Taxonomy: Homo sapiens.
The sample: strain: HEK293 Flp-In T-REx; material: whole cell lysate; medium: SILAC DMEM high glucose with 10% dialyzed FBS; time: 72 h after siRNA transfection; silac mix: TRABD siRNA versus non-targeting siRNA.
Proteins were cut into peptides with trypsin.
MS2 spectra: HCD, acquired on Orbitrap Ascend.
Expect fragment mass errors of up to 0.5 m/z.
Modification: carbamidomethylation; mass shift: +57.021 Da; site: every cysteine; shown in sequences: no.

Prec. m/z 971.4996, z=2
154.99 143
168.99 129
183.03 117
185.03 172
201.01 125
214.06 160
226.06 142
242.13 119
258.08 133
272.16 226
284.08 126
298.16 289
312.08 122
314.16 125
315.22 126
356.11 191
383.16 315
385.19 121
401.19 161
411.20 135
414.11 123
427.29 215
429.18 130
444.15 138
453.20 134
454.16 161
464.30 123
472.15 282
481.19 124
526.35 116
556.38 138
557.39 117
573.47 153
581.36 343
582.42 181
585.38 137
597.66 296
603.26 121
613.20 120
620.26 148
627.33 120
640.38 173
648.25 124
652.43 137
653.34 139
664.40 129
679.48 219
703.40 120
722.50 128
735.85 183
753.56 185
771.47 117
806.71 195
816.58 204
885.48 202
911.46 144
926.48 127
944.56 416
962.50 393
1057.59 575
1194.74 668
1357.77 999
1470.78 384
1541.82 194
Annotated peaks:
185.03  y1 +R(+10.01)
298.16  y2 +L
427.29  y3 +E
556.38  y4 +E
703.40  y5 +F
816.58  y6 +L
944.56  y7 +Q
1057.59  y8 +L
1194.74  y9 +H
1357.77  y10 +Y
679.48  y10++
1470.78  y11 +I
735.85  y11++
1541.82  y12 +A
771.47  y12++
201.01  b2 +EA
401.19  b4 +EA
472.15  b5 +A
585.38  b6 +I
885.48  b8 +YH
926.48  y7-H2O
183.03  b2-H2O
312.08  b3-H2O
383.16  b4-H2O
454.16  b5-H2O
444.15  a5
962.50  precursor-H2O++
Suggested sequence: EAEAAIYHLQLFEELR(+10.01)
Match probability: 99%
Modifications: a heavy SILAC label on R16
Theoretical neutral mass: 1940.9871 Da
Precursor error: -1.3 ppm
Explained intensity: 56%
Bonds covered: 13 of 15
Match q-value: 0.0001
Organism: Homo sapiens
Precursor neutral mass: 1940.985 Da
Residues the ladder does not order: E1-A2, E3-A4